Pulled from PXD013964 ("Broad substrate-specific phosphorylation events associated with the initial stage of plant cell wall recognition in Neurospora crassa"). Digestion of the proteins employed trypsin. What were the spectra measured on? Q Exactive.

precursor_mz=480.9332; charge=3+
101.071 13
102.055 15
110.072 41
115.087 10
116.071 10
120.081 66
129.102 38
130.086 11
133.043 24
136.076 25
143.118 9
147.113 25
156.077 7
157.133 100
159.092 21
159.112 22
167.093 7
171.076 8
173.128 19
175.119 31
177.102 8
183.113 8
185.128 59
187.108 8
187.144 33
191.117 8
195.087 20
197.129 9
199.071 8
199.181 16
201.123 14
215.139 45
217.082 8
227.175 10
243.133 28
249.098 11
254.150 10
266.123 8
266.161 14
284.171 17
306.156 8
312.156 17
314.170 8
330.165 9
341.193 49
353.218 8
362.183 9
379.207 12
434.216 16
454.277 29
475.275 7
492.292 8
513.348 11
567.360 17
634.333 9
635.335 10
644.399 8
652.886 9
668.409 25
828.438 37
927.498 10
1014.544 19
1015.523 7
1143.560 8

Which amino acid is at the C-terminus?
K, lysine.

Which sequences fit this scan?
1. LALESVC(cam)TLIGHK (prob. 0.99)

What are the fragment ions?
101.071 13 n/a
102.055 15 Imm-E
110.072 41 Imm-H
115.087 10 n/a
116.071 10 n/a
120.081 66 n/a
129.102 38 y1-18
130.086 11 y1-17
133.043 24 Imm-C(cam)
136.076 25 n/a
143.118 9 n/a
147.113 25 y1
156.077 7 n/a
157.133 100 a2
159.092 21 n/a
159.112 22 n/a
167.093 7 n/a
171.076 8 n/a
173.128 19 n/a
175.119 31 n/a
177.102 8 n/a
183.113 8 n/a
185.128 59 b2
187.108 8 n/a
187.144 33 n/a
191.117 8 n/a
195.087 20 n/a
197.129 9 n/a
199.071 8 n/a
199.181 16 n/a
201.123 14 n/a
215.139 45 n/a
217.082 8 n/a
227.175 10 n/a
243.133 28 n/a
249.098 11 n/a
254.150 10 n/a
266.123 8 n/a
266.161 14 y2-18
284.171 17 y2
306.156 8 n/a
312.156 17 LES-18 internal
314.170 8 ALE internal
330.165 9 LES internal
341.193 49 y3
353.218 8 n/a
362.183 9 n/a
379.207 12 n/a
434.216 16 n/a
454.277 29 y4
475.275 7 n/a
492.292 8 n/a
513.348 11 n/a
567.360 17 y5
634.333 9 n/a
635.335 10 n/a
644.399 8 n/a
652.886 9 n/a
668.409 25 y6
828.438 37 y7
927.498 10 y8
1014.544 19 y9
1015.523 7 n/a
1143.560 8 n/a

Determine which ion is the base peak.
The ion observed at m/z 157.133 is a2. It represents the first 2 residues (LA), charge 1+, minus CO.

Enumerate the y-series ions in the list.
y1, y2, y3, y4, y5, y6, y7, y8 and y9.

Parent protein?
Dynein heavy chain, cytoplasmic (ro-1, P45443), residues 3330 to 3342.

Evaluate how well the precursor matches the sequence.
The mass error is -2.0 ppm, as the calculated m/z is 480.9342.